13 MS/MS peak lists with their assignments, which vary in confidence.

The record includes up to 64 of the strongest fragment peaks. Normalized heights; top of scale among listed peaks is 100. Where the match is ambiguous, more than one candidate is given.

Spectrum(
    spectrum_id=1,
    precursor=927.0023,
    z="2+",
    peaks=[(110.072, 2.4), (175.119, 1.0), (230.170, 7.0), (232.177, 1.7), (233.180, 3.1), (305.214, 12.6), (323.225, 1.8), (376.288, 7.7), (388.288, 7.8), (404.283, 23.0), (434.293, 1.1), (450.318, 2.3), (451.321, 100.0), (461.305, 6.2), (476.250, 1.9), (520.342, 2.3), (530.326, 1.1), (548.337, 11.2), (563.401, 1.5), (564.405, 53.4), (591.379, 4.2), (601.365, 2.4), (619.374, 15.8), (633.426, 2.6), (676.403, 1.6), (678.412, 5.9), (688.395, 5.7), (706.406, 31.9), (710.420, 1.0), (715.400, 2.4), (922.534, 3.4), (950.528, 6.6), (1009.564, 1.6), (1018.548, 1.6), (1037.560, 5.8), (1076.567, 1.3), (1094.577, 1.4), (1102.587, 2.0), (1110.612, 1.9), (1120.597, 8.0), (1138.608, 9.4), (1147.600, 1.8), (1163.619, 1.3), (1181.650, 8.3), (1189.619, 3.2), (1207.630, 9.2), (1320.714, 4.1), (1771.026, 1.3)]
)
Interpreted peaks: 451.321 = y1, 564.405 = y2, 715.400 = y3, 1147.600 = y7, 404.283 = b1, 461.305 = b2, 548.337 = b3, 619.374 = b4, 706.406 = b5, 950.528 = b7, 1037.560 = b8, 1138.608 = b9, 434.293 = y1-NH3, 530.326 = b3-H2O, 601.365 = b4-H2O, 688.395 = b5-H2O, 1120.597 = b9-H2O, 376.288 = a1, 520.342 = a3, 591.379 = a4, 678.412 = a5, 922.534 = a7, 1009.564 = a8, 1110.612 = a9, 305.214 = cleaved tag
Best candidate: [TMTpro]-VGSASPFSTC[Trioxidation]LK[TMTpro]
How sure: 90%
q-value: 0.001; Residues the ladder does not order: P6-F7

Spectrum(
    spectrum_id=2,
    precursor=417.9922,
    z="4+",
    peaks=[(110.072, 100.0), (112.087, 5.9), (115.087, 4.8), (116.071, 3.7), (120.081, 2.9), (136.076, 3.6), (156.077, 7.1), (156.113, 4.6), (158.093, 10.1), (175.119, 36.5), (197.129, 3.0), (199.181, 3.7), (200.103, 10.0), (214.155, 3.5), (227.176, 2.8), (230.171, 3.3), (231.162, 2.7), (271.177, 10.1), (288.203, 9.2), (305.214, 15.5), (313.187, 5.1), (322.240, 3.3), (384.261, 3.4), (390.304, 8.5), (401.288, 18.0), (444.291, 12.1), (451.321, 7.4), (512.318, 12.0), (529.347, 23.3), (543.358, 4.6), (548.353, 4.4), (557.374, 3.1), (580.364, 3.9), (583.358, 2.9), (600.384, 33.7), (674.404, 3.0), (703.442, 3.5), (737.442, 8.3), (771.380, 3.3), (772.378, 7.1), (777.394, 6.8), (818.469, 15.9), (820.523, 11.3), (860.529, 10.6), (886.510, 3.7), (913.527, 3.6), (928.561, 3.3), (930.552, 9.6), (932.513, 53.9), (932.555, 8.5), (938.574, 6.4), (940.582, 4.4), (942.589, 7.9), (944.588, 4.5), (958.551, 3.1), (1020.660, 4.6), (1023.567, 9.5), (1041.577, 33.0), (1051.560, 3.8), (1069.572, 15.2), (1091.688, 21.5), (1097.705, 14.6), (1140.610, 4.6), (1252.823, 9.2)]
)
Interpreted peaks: 175.119 = y1, 288.203 = y2, 401.288 = y3, 529.347 = y4, 600.384 = y5, 737.442 = y6, 231.162 = b1²⁺, 703.442 = b3, 818.469 = b4, 932.513 = b5, 1069.572 = b6, 1140.610 = b7, 158.093 = y1-NH3, 271.177 = y2-NH3, 384.261 = y3-NH3, 512.318 = y4-NH3, 583.358 = y5-NH3, 557.374 = b2-NH3, 1051.560 = b6-H2O, 1041.577 = a6, 199.181 = LL-CO internal, 200.103 = AQ internal, 227.176 = LL internal, 313.187 = AQL internal, 110.072 = imm. H, 112.087 = imm. R-NH3, 305.214 = cleaved tag
Best candidate: [TMTpro]-RLEN[Deamidated]NHAQLLR
How sure: 85%
Runners-up: [TMTpro]-RLENN[Deamidated]HAQLLR 15%
The doubt is over which residue is modified.
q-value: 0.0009; Residues the ladder does not order: L2-E3

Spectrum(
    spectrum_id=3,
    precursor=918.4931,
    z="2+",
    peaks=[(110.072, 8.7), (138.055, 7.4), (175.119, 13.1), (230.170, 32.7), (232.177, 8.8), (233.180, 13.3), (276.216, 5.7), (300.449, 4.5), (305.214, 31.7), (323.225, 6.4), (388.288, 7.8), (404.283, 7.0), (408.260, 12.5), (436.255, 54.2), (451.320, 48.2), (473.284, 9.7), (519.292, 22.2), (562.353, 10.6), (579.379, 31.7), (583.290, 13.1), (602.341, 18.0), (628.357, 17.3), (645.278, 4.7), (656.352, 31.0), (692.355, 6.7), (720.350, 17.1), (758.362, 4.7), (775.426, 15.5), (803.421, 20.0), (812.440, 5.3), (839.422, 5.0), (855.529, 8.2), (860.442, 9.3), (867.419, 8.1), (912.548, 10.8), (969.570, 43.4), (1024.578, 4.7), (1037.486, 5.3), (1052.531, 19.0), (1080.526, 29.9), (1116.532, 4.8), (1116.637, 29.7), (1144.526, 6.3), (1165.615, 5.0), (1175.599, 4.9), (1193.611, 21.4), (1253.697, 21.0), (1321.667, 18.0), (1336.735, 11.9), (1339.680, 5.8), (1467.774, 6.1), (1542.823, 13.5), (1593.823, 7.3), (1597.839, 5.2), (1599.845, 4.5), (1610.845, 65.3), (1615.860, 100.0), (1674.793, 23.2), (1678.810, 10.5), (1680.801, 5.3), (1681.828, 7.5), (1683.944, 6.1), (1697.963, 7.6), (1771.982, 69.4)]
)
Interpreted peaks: 451.320 = y1, 579.379 = y2, 855.529 = y4, 912.548 = y5, 969.570 = y6, 1116.637 = y7, 1253.697 = y8, 436.255 = b1, 583.290 = b2, 720.350 = b3, 867.419 = b4, 1144.526 = b7, 562.353 = y2-NH3, 1336.735 = y9-CH4SO, 519.292 = b2-CH4SO, 656.352 = b3-CH4SO, 803.421 = b4-CH4SO, 860.442 = b5-CH4SO, 1080.526 = b7-CH4SO, 1193.611 = b8-CH4SO, 1321.667 = b9-CH4SO, 408.260 = a1, 692.355 = a3, 839.422 = a4, 1116.532 = a7, 110.072 = imm. H, 305.214 = cleaved tag
Best candidate: [TMTpro]-MM[Oxidation]HFGGYIQK[TMTpro]
How sure: 98%
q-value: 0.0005; Residues the ladder does not order: none

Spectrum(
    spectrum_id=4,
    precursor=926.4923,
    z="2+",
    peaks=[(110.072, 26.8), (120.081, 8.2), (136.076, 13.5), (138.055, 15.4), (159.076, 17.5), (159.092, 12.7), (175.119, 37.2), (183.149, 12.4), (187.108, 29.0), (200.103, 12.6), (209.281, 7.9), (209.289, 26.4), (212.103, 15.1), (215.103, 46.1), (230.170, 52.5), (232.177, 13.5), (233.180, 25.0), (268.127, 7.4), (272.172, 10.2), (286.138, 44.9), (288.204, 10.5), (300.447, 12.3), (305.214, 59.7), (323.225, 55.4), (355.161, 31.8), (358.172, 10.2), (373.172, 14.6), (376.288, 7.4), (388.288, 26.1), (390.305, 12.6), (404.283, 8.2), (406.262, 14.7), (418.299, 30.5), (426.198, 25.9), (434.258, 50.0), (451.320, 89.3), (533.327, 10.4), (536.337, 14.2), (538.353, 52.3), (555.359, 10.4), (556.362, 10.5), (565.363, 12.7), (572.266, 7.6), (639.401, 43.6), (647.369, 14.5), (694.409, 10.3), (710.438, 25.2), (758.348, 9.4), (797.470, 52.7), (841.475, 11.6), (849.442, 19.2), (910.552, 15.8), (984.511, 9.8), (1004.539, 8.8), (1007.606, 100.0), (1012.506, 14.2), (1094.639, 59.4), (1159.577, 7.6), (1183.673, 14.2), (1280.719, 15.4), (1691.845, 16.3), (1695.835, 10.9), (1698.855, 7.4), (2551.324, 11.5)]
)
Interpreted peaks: 451.320 = y1, 538.353 = y2, 639.401 = y3, 710.438 = y4, 797.470 = y5, 910.552 = y6, 1007.606 = y7, 1094.639 = y8, 1280.719 = y9, 215.103 = b2, 286.138 = b3, 373.172 = b4, 572.266 = b6, 758.348 = b7, 268.127 = b3-H2O, 355.161 = b4-H2O, 426.198 = b5-H2O, 187.108 = a2, 159.076 = AS internal, 200.103 = AQ internal, 358.172 = ASAQ internal, 159.092 = imm. W, 305.214 = cleaved tag
Best candidate: DVASAQWSPLSATSK[TMTpro]
How sure: 99%
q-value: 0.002; Residues the ladder does not order: D1-V2, A5-Q6

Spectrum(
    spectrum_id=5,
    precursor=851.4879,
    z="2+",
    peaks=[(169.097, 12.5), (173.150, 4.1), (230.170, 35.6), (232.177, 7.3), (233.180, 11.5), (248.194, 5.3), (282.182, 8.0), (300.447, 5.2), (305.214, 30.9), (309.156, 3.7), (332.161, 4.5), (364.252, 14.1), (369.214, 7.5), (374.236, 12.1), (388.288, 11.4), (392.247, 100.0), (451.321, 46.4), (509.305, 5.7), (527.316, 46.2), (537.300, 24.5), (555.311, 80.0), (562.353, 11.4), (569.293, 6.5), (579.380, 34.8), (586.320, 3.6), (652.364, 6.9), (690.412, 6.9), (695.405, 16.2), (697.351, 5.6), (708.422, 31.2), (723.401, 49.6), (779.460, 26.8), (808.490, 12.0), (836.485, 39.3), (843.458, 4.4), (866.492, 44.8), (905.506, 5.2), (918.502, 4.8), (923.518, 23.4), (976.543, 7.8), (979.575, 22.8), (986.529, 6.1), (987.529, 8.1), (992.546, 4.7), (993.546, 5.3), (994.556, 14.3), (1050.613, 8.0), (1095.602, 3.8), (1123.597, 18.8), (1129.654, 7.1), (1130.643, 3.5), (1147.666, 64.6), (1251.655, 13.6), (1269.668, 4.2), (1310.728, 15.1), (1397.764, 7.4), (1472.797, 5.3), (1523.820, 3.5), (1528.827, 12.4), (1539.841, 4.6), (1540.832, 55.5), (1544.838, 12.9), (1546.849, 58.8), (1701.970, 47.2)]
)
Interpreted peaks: 451.321 = y1, 579.380 = y2, 708.422 = y3, 779.460 = y4, 866.492 = y5, 979.575 = y6, 1050.613 = y7, 1147.666 = y8, 1310.728 = y9, 392.247 = b1, 555.311 = b2, 652.364 = b3, 723.401 = b4, 836.485 = b5, 923.518 = b6, 994.556 = b7, 1123.597 = b8, 1251.655 = b9, 562.353 = y2-NH3, 690.412 = y3-H2O, 1129.654 = y8-H2O, 1130.643 = y8-NH3, 537.300 = b2-H2O, 905.506 = b6-H2O, 976.543 = b7-H2O, 364.252 = a1, 527.316 = a2, 695.405 = a4, 808.490 = a5, 1095.602 = a8, 1701.970 = parent, 169.097 = PA internal, 282.182 = PAL internal, 332.161 = YPA internal, 369.214 = PALS internal, 569.293 = PALSAE internal, 305.214 = cleaved tag
Best candidate: [TMTpro]-SYPALSAEQK[TMTpro]
How sure: 99%
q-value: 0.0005; Residues the ladder does not order: none

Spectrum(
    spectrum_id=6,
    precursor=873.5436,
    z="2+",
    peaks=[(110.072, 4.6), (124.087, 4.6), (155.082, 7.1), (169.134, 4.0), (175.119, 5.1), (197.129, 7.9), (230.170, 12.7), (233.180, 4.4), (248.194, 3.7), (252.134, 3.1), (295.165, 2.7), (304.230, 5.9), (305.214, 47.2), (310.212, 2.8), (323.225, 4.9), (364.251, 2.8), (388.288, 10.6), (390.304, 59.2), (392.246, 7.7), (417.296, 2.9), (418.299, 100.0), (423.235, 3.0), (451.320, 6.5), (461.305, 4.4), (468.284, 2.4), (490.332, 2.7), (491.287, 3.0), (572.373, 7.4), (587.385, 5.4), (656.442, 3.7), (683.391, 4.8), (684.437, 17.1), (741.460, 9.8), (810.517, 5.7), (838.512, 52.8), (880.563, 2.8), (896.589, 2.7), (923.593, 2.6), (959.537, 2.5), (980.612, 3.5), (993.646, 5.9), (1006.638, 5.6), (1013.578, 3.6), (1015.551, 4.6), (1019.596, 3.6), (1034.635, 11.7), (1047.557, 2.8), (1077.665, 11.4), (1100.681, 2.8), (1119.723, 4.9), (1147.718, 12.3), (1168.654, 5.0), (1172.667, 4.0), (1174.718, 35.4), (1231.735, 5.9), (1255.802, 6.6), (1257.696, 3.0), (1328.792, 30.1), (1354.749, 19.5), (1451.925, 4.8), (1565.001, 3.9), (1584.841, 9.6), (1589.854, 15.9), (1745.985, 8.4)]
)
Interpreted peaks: 295.165 = y2, 491.287 = y4, 923.593 = y5, 980.612 = y6, 1077.665 = y7, 1174.718 = y8, 1231.735 = y9, 1328.792 = y10, 418.299 = b1, 572.373 = b3, 1255.802 = b7, 1451.925 = b9, 1565.001 = b10, 390.304 = a1, 155.082 = PG internal, 169.134 = PV-CO internal, 197.129 = PV internal, 252.134 = PGP internal, 310.212 = PVI internal, 490.332 = GK[TMTpro] internal, 587.385 = PGK[TMTpro] internal, 684.437 = PPGK[TMTpro] internal, 838.512 = PGPPGK[TMTpro] internal, 880.563 = PPGK[TMTpro]PV internal, 896.589 = PGK[TMTpro]PVI internal, 305.214 = cleaved tag
Best candidate: [TMTpro]-IPGPPGK[TMTpro]PVIY
How sure: 99%
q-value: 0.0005; Residues the ladder does not order: P8-V9

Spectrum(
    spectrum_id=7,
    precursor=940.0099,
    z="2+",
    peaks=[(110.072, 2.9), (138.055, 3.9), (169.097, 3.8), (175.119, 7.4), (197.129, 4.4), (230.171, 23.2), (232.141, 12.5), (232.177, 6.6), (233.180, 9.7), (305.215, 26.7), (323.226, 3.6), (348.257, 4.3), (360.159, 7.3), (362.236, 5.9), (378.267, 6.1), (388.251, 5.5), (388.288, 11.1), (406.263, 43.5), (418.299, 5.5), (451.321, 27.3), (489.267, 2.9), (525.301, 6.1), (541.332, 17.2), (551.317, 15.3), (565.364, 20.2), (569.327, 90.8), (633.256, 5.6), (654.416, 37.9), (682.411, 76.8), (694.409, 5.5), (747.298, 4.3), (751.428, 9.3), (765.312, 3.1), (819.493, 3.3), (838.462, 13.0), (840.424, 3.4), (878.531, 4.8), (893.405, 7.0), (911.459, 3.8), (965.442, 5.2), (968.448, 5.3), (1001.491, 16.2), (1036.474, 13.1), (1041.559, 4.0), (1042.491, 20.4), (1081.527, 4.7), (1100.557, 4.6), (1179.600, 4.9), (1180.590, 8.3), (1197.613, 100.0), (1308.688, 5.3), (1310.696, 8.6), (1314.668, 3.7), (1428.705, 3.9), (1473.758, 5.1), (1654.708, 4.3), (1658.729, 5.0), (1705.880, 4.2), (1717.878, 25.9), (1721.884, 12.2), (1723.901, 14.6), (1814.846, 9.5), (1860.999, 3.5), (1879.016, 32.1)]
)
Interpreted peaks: 451.321 = y1, 565.364 = y2, 694.409 = y3, 751.428 = y4, 838.462 = y5, 1001.491 = y6, 1100.557 = y7, 1197.613 = y8, 1310.696 = y9, 1473.758 = y10, 406.263 = b1, 569.327 = b2, 682.411 = b3, 878.531 = b5, 1041.559 = b6, 1314.668 = b9, 1428.705 = b10, 1179.600 = y8-H2O, 1180.590 = y8-NH3, 551.317 = b2-H2O, 378.267 = a1, 541.332 = a2, 654.416 = a3, 1879.016 = parent, 197.129 = PV internal, 360.159 = PVM[Dioxidation] internal, 633.256 = PVM[Dioxidation]SGE internal, 305.215 = cleaved tag
Best candidate: [TMTpro]-TYIPVM[Dioxidation]SGENK[TMTpro]
How sure: 90%
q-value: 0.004; Residues the ladder does not order: none

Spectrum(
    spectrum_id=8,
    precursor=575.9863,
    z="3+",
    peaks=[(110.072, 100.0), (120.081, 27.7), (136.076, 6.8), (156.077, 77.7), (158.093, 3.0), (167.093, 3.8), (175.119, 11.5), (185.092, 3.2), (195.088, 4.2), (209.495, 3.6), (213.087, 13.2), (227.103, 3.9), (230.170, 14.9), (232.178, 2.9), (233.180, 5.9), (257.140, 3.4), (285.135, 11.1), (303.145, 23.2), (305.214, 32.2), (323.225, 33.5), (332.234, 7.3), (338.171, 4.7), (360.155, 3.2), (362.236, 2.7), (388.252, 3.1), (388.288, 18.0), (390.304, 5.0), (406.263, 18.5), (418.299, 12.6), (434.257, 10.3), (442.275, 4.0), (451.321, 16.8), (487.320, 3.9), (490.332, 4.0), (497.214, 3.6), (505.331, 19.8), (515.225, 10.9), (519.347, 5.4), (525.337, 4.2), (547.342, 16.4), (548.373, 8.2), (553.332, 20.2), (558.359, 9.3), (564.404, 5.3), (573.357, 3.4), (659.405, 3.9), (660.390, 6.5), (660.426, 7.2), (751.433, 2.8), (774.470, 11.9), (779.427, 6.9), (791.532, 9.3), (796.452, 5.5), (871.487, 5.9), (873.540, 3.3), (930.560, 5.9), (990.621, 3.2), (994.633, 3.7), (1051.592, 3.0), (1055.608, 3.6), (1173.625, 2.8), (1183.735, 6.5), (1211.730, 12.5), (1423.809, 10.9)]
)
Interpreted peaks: 156.077 = y1, 303.145 = y2, 515.225 = y4, 1173.625 = y7, 406.263 = b1, 553.332 = b2, 779.427 = b4, 1211.730 = b5, 1423.809 = b7, 285.135 = y2-H2O, 497.214 = y4-H2O, 525.337 = a2, 751.433 = a4, 1183.735 = a5, 185.092 = PD-CO internal, 213.087 = PD internal, 227.103 = PE internal, 360.155 = PDF internal, 659.405 = PEK[TMTpro] internal, 871.487 = PEK[TMTpro]PD internal, 110.072 = imm. H, 120.081 = imm. F, 305.214 = cleaved tag
Best candidate: [TMTpro]-TFPEK[TMTpro]PDFH
How sure: 99%
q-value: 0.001; Residues the ladder does not order: P3-E4, P6-D7

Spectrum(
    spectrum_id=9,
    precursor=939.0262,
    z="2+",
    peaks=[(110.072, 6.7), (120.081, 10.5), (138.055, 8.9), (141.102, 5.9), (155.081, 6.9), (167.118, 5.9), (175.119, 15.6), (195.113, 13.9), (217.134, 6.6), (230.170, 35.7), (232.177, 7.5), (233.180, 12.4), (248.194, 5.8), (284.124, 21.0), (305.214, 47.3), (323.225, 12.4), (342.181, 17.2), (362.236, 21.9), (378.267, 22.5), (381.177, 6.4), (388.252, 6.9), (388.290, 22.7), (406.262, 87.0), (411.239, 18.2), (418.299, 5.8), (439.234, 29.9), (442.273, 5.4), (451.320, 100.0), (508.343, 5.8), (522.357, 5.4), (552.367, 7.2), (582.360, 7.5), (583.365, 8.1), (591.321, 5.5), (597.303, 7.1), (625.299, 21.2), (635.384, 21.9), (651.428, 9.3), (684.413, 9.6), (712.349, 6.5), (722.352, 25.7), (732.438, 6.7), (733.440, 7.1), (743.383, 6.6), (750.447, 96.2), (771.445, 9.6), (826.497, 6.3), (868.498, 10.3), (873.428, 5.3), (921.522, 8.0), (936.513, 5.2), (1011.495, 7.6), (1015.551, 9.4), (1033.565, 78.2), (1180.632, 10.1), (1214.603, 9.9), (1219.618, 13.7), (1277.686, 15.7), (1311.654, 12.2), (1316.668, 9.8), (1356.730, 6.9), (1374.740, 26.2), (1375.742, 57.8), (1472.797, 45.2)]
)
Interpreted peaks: 451.320 = y1, 750.447 = y3, 936.513 = y5, 1033.565 = y6, 1180.632 = y7, 1277.686 = y8, 1374.740 = y9, 406.262 = b1, 635.384 = y2-H2O, 732.438 = y3-H2O, 1015.551 = y6-H2O, 1356.730 = y9-H2O, 582.360 = b3-H2O, 378.267 = a1, 155.081 = PG internal, 167.118 = PP-CO internal, 195.113 = PP internal, 284.124 = PGE internal, 342.181 = PPF internal, 381.177 = PGEP internal, 439.234 = PPPF internal, 625.299 = PPFPGE internal, 120.081 = imm. F, 305.214 = cleaved tag
Best candidate: [TMTpro]-TPPPFPGEPW[Oxidation]K[TMTpro]
How sure: 60%
Runners-up: [TMTpro]-TPPPFPGEP[Oxidation]WK[TMTpro] 15%
The doubt is over which residue is modified.

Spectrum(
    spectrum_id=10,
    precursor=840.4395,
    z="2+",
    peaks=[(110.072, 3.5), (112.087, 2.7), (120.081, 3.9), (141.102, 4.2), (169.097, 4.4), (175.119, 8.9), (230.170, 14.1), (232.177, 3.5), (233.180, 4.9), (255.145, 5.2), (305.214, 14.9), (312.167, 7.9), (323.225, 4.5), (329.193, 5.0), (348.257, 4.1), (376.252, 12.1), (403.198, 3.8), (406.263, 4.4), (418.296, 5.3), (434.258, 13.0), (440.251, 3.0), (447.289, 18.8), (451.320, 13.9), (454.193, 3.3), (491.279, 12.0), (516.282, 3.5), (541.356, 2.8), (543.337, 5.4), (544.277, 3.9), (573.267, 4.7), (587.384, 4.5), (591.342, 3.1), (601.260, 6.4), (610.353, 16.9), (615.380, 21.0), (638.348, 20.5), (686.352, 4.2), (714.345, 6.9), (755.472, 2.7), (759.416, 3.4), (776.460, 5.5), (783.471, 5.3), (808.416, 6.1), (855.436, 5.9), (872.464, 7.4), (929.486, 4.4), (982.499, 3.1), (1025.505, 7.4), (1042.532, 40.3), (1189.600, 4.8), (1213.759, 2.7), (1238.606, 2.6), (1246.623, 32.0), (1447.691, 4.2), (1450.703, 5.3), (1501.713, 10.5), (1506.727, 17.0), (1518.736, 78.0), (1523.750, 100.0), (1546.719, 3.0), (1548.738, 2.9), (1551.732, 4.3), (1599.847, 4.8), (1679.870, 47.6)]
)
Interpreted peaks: 175.119 = y1, 329.193 = y3, 759.416 = y7, 872.464 = y8, 929.486 = y9, 1042.532 = y10, 1189.600 = y11, 1246.623 = y12, 434.258 = b1, 491.279 = b2, 638.348 = b3, 808.416 = b5, 1238.606 = b9, 255.145 = y2-NH3, 312.167 = y3-NH3, 855.436 = y8-NH3, 1025.505 = y10-NH3, 406.263 = a1, 610.353 = a3, 1679.870 = parent, 454.193 = P[Oxidation]GP[Oxidation]P[Oxidation]G internal, 544.277 = P[Oxidation]P[Oxidation]GFI internal, 601.260 = P[Oxidation]GP[Oxidation]P[Oxidation]GF internal, 112.087 = imm. R-NH3, 120.081 = imm. F, 305.214 = cleaved tag
Best candidate: [TMTpro]-EGFP[Oxidation]GP[Oxidation]P[Oxidation]GFIGPR
How sure: 75%

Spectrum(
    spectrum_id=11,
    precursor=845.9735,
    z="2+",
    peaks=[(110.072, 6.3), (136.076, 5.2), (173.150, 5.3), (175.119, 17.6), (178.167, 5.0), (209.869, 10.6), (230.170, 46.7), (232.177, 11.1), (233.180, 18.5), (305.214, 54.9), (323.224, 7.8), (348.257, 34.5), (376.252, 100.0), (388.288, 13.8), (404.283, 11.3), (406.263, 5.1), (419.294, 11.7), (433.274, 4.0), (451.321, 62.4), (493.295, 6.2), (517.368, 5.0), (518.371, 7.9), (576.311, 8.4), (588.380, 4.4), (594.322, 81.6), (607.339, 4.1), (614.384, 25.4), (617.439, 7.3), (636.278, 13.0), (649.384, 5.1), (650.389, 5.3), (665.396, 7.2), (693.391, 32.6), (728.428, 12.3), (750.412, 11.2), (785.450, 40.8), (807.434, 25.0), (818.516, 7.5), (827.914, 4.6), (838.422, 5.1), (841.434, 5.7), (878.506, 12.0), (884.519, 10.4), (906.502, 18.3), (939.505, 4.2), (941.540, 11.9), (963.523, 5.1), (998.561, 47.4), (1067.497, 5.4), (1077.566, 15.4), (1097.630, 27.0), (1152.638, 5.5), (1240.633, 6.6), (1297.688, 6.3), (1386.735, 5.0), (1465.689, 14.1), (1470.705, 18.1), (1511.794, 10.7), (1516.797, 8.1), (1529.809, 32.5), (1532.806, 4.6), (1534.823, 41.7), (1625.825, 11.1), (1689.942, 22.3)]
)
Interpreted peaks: 451.321 = y1, 614.384 = y2, 728.428 = y3, 785.450 = y4, 884.519 = y5, 941.540 = y6, 998.561 = y7, 1097.630 = y8, 376.252 = b1, 594.322 = b2, 693.391 = b3, 750.412 = b4, 807.434 = b5, 906.502 = b6, 963.523 = b7, 1077.566 = b8, 1240.633 = b9, 576.311 = b2-H2O, 348.257 = a1, 665.396 = a3, 878.506 = a6, 136.076 = imm. Y, 305.214 = cleaved tag
Best candidate: [TMTpro]-AW[Dioxidation]VGGVGNYK[TMTpro]
How sure: 90%
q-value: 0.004; Residues the ladder does not order: none

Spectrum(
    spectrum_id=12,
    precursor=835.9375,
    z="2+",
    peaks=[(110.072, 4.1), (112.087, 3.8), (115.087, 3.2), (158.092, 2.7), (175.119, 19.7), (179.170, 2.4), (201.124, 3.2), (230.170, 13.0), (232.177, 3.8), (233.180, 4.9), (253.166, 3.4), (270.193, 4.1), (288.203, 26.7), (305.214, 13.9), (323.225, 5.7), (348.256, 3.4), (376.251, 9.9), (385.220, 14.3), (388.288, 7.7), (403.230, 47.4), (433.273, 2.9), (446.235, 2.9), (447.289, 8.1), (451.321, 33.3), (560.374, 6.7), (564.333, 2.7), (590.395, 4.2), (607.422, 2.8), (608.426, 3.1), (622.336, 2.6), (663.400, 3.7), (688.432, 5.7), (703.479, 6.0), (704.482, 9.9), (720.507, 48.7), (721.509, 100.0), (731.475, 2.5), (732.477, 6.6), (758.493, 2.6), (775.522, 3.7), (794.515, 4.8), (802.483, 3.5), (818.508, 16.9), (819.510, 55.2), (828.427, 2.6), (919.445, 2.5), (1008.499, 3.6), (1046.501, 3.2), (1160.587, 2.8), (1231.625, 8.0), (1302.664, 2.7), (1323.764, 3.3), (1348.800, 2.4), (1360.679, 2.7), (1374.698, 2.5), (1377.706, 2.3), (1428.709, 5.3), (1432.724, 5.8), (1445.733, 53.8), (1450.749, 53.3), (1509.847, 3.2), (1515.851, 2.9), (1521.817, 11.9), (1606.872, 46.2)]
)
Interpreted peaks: 175.119 = y1, 446.235 = y4, 376.251 = b1, 447.289 = b2, 560.374 = b3, 688.432 = b4, 158.092 = y1-NH3, 1046.501 = y9-CH4SO, 348.256 = a1, 112.087 = imm. R-NH3, 305.214 = cleaved tag
Best candidate: [TMTpro]-AALQM[Oxidation]QFNAAER as its M+1 isotope
How sure: 70%

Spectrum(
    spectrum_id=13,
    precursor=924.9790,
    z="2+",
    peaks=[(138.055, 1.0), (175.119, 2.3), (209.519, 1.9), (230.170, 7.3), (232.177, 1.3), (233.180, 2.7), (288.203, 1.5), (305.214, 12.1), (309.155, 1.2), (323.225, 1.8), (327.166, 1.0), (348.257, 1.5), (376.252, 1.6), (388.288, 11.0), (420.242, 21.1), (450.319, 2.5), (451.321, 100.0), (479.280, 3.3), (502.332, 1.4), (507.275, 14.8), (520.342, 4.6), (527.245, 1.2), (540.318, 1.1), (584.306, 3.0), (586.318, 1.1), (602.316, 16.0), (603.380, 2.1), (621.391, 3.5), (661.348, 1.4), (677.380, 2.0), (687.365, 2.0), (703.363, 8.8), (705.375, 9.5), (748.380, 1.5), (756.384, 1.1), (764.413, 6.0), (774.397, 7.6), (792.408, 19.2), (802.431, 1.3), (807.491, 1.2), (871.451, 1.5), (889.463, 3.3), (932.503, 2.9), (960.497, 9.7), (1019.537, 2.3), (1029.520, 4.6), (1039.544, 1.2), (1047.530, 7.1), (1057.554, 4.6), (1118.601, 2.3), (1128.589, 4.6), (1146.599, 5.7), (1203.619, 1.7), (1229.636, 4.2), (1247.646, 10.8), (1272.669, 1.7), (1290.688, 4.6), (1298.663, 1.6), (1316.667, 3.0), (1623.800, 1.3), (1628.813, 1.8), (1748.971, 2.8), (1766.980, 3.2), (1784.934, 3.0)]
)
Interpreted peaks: 451.321 = y1, 602.316 = y2, 703.363 = y3, 802.431 = y4, 1057.554 = y7, 420.242 = b1, 507.275 = b2, 705.375 = b4, 792.408 = b5, 889.463 = b6, 960.497 = b7, 1047.530 = b8, 1146.599 = b9, 1247.646 = b10, 584.306 = y2-H2O, 1039.544 = y7-H2O, 586.318 = b3-H2O, 687.365 = b4-H2O, 774.397 = b5-H2O, 871.451 = b6-H2O, 1029.520 = b8-H2O, 1128.589 = b9-H2O, 1229.636 = b10-H2O, 479.280 = a2, 677.380 = a4, 764.413 = a5, 932.503 = a7, 1019.537 = a8, 1118.601 = a9, 305.214 = cleaved tag
Best candidate: [TMTpro]-DSPTSPASVTC[Trioxidation]K[TMTpro]
How sure: 90%
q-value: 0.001; Residues the ladder does not order: P3-T4

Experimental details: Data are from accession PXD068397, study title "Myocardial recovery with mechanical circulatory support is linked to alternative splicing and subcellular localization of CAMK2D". The sample analysed here came from Homo sapiens. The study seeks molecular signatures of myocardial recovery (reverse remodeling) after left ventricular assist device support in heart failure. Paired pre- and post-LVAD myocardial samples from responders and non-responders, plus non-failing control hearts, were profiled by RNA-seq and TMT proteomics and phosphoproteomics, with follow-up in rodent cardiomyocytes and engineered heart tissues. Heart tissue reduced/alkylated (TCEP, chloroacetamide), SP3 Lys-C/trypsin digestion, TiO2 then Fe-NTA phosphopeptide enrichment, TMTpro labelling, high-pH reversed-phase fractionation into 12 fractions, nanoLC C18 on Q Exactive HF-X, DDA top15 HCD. The proteins were cleaved with trypsin. Instrument of acquisition: Q Exactive HF-X. Processing: isotope clusters collapsed and converted to charge 1; other peaks left as measured.